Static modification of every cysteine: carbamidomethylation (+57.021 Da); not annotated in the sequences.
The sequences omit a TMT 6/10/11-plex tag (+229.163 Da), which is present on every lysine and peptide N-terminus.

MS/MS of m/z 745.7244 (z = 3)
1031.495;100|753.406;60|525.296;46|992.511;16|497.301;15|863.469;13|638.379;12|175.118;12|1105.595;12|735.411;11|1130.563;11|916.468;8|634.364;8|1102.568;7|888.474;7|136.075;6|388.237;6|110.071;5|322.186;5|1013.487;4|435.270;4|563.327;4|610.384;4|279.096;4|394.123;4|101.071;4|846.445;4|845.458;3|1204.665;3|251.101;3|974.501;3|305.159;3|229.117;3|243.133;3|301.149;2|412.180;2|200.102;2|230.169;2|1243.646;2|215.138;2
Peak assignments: 175.12 y1 +R, 322.19 y2 +F, 435.27 y3 +L, 563.33 y4 +Q, 634.36 y5 +A, 735.41 y6 +T, 863.47 y7 +Q, 992.51 y8 +E, 1105.60 y9 +L, 1204.67 y10 +V, 388.24 b2 +TG, 525.30 b3 +H, 638.38 b4 +I, 753.41 b5 +D, 916.47 b6 +Y, 1031.50 b7 +D, 1130.56 b8 +V, 1243.65 b9 +L, 305.16 y2-NH3, 845.46 y7-H2O, 846.45 y7-NH3, 974.50 y8-H2O, 1013.49 b7-H2O, 497.30 a3, 610.38 a4, 888.47 a6, 1102.57 a8, 200.10 AQ internal, 215.14 LE-CO internal, 229.12 ID internal, 243.13 LE internal, 251.10 DY-CO internal, 279.10 DY internal, 301.15 QTA internal, 394.12 DYD internal, 101.07 imm Q, 110.07 imm H, 136.08 imm Y, 230.17 cleaved tag
Putative peptide: TGHIDYDVLEQTAQLFR
Est. probability: 0.99
Runners-up: none found
Calculated monoisotopic mass: 2234.1534 Da
Mass error: -0.9 ppm
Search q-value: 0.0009
Taxon: Nematostella vectensis
Order not fixed by the main ion series: T1-G2

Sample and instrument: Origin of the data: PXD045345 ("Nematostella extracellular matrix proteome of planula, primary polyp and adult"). The sample was taken from Nematostella vectensis. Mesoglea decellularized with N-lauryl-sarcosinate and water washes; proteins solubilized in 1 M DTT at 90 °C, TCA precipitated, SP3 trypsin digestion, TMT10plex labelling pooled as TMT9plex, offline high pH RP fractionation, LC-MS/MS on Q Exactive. Conditions of this sample: material: decellularized mesoglea (extracellular matrix). Proteolysis: trypsin. The measurements were made on Q Exactive.